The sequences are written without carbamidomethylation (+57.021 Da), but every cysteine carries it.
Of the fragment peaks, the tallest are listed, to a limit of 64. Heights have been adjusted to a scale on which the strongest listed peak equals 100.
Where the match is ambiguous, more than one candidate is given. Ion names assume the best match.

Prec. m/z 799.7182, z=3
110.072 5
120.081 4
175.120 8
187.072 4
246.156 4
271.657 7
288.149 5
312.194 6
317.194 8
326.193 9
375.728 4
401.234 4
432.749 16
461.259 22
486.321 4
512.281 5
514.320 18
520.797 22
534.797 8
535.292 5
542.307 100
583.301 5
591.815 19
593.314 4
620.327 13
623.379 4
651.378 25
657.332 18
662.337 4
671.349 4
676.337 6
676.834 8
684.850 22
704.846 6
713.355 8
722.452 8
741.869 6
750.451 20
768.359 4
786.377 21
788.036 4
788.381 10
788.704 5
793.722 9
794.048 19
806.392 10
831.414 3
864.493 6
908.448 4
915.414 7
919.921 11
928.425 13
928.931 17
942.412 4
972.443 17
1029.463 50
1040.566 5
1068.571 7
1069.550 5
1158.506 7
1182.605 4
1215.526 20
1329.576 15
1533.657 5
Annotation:
175.120,y1+
246.156,y2+
317.194,y3+
542.307,y5+
271.657,y5++
657.332,y6+
786.377,y7+
915.414,y8+
972.443,y9+
1029.463,y10+
1158.506,y11+
1215.526,y12+
1329.576,y13+
1533.657,y15+
942.412,y18++
288.149,b2+
401.234,b3+
514.320,b4+
651.378,b5+
326.193,b5++
750.451,b6+
375.728,b6++
864.493,b7+
432.749,b7++
461.259,b8++
1068.571,b9+
534.797,b9++
591.815,b10++
620.327,b11++
684.850,b12++
713.355,b13++
741.869,b14++
806.392,b15++
928.425,b17++
768.359,y7-H2O+
583.301,b10-NH3++
676.337,b12-NH3++
704.846,b13-NH3++
919.921,b17-NH3++
486.321,a4+
623.379,a5+
722.452,a6+
793.722,prec-H2O+++
794.048,prec-NH3+++
187.072,int. GE
110.072,Imm-H
120.081,Imm-F
676.834,b12-NH3++ isotope
928.931,b17++ isotope
Proposed sequence: MRILHVNGFNGEGGEEDPQAAR (99%)
Modifications: none
Chemical formula: C100H157N33O34S
Calculated mass: 2396.1291 Da
Error: +1.5 ppm
Bonds covered: 19 of 21
From protein: Guanine nucleotide-binding protein G(s) subunit alpha isoforms short (GNAS, P63092)
Organism: Homo sapiens

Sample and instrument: The biological source of the sample is Homo sapiens. The method of fragmentation was HCD.